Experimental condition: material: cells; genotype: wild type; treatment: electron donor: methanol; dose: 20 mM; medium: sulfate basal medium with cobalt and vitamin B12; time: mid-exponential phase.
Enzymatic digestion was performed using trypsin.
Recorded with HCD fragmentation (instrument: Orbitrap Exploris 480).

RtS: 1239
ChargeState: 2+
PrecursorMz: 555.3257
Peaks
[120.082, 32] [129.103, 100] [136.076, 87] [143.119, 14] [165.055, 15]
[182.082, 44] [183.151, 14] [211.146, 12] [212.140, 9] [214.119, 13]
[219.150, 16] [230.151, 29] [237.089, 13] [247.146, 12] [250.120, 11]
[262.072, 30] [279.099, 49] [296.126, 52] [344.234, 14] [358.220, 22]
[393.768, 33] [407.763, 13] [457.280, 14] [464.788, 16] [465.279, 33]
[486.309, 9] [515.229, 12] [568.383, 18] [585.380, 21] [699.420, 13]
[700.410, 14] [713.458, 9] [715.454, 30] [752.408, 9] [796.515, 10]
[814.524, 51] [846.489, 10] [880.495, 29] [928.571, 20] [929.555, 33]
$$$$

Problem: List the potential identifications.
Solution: TKKPIFVNY [0.99]

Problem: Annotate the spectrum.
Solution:
m/z 120.082: immonium F
m/z 136.076: immonium Y
m/z 182.082: y1
m/z 183.151: internal-PI-CO
m/z 211.146: internal-PI
m/z 212.140: b2-H2O
m/z 214.119: internal-VN
m/z 219.150: b4-H2O 2+
m/z 230.151: b2
m/z 247.146: internal-FV
m/z 279.099: y2-NH3
m/z 296.126: y2
m/z 407.763: b7 2+
m/z 464.788: b8 2+
m/z 486.309: internal-KPIF
m/z 568.383: b5
m/z 715.454: b6
m/z 752.408: y6
m/z 796.515: b7-H2O
m/z 814.524: b7
m/z 880.495: y7
m/z 928.571: b8